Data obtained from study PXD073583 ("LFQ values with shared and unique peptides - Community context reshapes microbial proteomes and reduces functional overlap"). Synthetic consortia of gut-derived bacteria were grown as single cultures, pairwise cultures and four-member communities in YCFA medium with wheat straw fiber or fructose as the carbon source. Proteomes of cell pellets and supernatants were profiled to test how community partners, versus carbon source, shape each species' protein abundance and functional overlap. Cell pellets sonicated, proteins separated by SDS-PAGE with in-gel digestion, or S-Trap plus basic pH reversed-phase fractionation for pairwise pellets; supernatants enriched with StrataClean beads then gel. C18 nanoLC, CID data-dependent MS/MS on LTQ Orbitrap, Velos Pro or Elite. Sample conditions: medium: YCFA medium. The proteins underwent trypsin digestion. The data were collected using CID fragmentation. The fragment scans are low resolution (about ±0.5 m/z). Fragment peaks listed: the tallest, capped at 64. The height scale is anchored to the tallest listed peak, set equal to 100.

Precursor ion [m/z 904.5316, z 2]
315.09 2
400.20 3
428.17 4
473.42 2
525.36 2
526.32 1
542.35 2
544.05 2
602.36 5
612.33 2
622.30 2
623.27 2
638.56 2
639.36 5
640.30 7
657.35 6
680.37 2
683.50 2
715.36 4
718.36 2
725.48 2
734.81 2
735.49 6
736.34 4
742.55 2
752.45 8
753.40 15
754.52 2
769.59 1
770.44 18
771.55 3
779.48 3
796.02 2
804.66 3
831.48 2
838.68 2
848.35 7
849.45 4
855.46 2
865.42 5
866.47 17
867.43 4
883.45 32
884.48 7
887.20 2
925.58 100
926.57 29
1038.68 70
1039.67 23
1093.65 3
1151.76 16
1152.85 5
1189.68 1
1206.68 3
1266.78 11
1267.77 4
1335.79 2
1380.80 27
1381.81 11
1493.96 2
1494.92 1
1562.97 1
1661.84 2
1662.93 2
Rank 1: ISNINDILPLLEQVVK, probability 99%
Precursor error: +1.7 ppm; Backbone bonds with an ion: 11 of 15; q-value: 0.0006; Protein: Chaperonin GroEL (groEL, A0A1M5YVS5); Protein's organism: Butyrivibrio fibrisolvens; Neutral mass: 1807.049 Da; Residues the ladder does not order: I1-S2, P9-L10, Q13-V14, V15-K16
Annotated peaks:
315.09 2 b3
400.20 3 a4
428.17 4 b4
473.42 2 ?
525.36 2 ?
526.32 1 ?
542.35 2 ?
544.05 2 ?
602.36 5 y5
612.33 2 ?
622.30 2 ?
623.27 2 ?
638.56 2 ?
639.36 5 b6-H2O
640.30 7 b6-NH3
657.35 6 b6
680.37 2 ?
683.50 2 ?
715.36 4 y6
718.36 2 ?
725.48 2 ?
734.81 2 ?
735.49 6 ?
736.34 4 ?
742.55 2 ?
752.45 8 b7-H2O
753.40 15 b7-NH3
754.52 2 b7-NH3 iso1
769.59 1 ?
770.44 18 b7
771.55 3 b7 iso1
779.48 3 ?
796.02 2 ?
804.66 3 y14²⁺
831.48 2 ?
838.68 2 ?
848.35 7 ?
849.45 4 ?
855.46 2 ?
865.42 5 b8-H2O
866.47 17 b8-NH3
867.43 4 b8-NH3 iso1
883.45 32 b8
884.48 7 b8 iso1
887.20 2 ?
925.58 100 y8
926.57 29 y8 iso1
1038.68 70 y9
1039.67 23 y9 iso1
1093.65 3 b10
1151.76 16 y10
1152.85 5 y10 iso1
1189.68 1 b11-NH3
1206.68 3 b11
1266.78 11 y11
1267.77 4 y11 iso1
1335.79 2 b12
1380.80 27 y12
1381.81 11 y12 iso1
1493.96 2 ?
1494.92 1 ?
1562.97 1 b14
1661.84 2 ?
1662.93 2 ?